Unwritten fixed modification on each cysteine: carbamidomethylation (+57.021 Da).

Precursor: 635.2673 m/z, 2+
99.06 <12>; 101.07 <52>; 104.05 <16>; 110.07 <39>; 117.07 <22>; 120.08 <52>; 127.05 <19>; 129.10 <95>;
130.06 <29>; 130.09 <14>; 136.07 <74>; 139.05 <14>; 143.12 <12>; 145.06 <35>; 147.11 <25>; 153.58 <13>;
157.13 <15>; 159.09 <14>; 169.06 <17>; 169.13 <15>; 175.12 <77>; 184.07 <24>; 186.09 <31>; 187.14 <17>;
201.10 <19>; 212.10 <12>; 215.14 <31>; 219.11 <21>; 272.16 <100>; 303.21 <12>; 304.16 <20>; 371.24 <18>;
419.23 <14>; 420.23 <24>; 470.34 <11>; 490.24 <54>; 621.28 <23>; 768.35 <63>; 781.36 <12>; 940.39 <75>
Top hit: GSGQGDFMWER (99%)
Modifications: none | Elemental formula: C54H76N16O18S | Theoretical neutral mass: 1268.5244 Da | Error: -3.4 ppm | Intensity explained: 44% | Bonds covered: 7 of 10 | From protein: Putative Tn7-like transposition protein C (NITMOv2_0118, A0A0K2G6J0) | Location: 301-311 | Species: Nitrospira moscoviensis | Observed mass: 1268.520 Da
Fragment annotation:
m/z 101.07: imm(Q)
m/z 104.05: imm(M)
m/z 117.07: a2
m/z 120.08: imm(F)
m/z 127.05: b2-H2O
m/z 145.06: b2
m/z 159.09: imm(W)
m/z 175.12: y1
m/z 184.07: b3-H2O
m/z 304.16: y2
m/z 490.24: y3
m/z 621.28: y4
m/z 768.35: y5
m/z 940.39: y7

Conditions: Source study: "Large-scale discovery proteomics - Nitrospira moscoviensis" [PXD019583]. The sample originates from Nitrospira moscoviensis. Protease: trypsin. Instrument | Q Exactive.